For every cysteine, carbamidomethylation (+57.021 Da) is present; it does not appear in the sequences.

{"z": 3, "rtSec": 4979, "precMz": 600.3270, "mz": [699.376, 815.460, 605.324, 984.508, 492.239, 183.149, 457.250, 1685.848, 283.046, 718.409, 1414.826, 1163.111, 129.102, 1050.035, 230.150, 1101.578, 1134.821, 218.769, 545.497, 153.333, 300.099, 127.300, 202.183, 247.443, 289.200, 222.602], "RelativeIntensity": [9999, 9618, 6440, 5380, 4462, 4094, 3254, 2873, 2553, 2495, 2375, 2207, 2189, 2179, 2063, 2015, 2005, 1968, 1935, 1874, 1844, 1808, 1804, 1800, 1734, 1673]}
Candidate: RTQAIEIGDPLLESTR [very likely, 90%]
Modifications: none
Precursor error: +0.4 ppm
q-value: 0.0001
Source protein: Aldehyde dehydrogenase 9 family, member A1b (aldh9a1b, A0A671UQF3)
Species: Sparus aurata
Observed mass: 1797.959 Da
Residues the ladder does not order: R1-A4, I5-E6, I7-D9, E13-R16
Marked peaks: 457.250 b4, 492.239 y4, 605.324 y5, 699.376 b6, 718.409 y6, 815.460 y7, 984.508 b9

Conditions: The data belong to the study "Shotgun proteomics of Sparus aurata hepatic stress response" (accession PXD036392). The sample material stems from Sparus aurata. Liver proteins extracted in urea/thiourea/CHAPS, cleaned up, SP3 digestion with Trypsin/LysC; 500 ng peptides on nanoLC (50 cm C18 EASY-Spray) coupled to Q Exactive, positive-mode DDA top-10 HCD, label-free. The sample: material: liver; trial: overcrowding; time: 54 days. Proteolysis: trypsin. Run on Q Exactive.